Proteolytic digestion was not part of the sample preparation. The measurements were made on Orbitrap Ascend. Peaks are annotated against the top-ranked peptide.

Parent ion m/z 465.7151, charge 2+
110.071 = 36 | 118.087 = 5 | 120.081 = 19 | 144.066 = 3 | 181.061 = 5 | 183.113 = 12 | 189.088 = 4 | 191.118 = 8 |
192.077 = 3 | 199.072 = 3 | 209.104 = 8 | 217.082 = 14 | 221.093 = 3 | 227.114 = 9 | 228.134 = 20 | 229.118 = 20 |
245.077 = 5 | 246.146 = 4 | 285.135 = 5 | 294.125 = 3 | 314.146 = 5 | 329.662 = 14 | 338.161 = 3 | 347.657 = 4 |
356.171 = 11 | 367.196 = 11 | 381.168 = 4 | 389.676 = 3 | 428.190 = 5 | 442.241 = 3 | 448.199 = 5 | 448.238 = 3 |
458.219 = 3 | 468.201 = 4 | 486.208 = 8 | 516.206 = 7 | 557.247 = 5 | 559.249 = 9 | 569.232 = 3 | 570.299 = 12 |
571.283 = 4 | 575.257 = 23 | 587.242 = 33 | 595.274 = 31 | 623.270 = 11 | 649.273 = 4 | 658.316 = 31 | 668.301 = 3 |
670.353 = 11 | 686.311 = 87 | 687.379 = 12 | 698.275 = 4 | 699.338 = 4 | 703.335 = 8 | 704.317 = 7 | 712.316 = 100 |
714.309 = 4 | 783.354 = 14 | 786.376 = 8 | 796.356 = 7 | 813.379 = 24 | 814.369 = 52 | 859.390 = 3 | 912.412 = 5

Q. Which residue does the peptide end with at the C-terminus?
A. Residue: alanine (A).

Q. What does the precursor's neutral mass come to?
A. 929.416 Da, where the mass equals 2 times (m/z − 1.00728).

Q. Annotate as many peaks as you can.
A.
227.11  y2+
314.15  y3+
428.19  y4+
575.26  y5+
712.32  y6+
783.35  y7+
356.17  b3+
704.32  b6+
209.10  y2-H2O+
557.25  y5-H2O+
347.66  y6-H2O++
338.16  b3-H2O+
686.31  b6-H2O+
191.12  a2+
285.14  HF internal
486.21  HFNS internal
110.07  imm. H
120.08  imm. F

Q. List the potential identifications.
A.
  FAHFNSHA (prob. 99%)
Likely co-fragmented peptide: DEDRAVQV/2 at m/z 466.23, with y1+ 118.09, b2+ 245.08, y2+ 246.15, b4+ 516.21, b5+ 587.24, y6+ 687.38, b7+ 814.37